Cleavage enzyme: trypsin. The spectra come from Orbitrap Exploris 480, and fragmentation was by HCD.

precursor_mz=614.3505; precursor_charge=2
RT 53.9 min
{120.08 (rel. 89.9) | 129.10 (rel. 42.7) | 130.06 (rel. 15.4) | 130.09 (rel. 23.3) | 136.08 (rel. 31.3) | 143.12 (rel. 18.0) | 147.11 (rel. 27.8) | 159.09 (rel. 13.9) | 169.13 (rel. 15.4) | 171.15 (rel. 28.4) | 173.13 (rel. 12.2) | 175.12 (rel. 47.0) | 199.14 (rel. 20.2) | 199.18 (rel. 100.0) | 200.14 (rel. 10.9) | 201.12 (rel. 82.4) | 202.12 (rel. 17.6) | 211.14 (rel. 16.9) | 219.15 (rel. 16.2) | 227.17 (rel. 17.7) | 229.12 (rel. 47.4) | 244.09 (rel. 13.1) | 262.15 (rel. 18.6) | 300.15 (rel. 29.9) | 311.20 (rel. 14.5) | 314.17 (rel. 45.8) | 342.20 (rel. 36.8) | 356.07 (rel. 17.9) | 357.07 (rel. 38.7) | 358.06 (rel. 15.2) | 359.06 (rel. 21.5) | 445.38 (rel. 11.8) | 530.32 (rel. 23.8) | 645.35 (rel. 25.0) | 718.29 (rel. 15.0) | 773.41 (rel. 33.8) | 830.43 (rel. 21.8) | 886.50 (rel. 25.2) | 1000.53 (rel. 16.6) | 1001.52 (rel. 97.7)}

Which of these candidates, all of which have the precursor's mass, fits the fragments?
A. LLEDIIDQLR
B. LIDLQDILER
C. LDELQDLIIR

Choose B, LIDLQDILER. For the b and y ions, the match counts are 3 for A, 8 for B and 2 for C.

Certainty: very high, 99%
Peaks accounted for: 175.12 y1, 199.18 a2, 227.17 b2, 314.17 y5-H2O++, 342.20 b3, 530.32 y4, 645.35 y5, 773.41 y6, 886.50 y7, 1001.52 y8